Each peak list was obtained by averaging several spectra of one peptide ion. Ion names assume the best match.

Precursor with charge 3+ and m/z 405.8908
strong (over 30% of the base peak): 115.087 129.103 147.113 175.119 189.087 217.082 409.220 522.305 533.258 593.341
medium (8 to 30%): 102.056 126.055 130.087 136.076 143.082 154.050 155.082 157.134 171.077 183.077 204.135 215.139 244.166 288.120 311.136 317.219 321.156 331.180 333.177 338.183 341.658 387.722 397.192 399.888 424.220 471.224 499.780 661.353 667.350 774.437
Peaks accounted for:
y1: 147.113
y3: 333.177
y5: 533.258
y6: 661.353
y6++: 331.180
y7: 774.437
y7++: 387.722
y1-H2O: 129.103
y1-NH3: 130.087
y9-H2O++: 499.780
b2-NH3: 183.077
b3-H2O: 311.136
b4-H2O: 424.220
prec-H2O+++: 399.888
imm. E: 102.056
Peptide call: QAEILKAEGEK
Est. probability: 99%
Also possible: -
Modified residues: none
Molecular formula: C52H90N14O19
Cleavages seen: 5 of 10
Species: Escherichia coli
Order not fixed by the main ion series: Q1-I4, A7-E8, G9-E10

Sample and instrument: Species sampled: Escherichia coli. MS/MS fragmentation: HCD.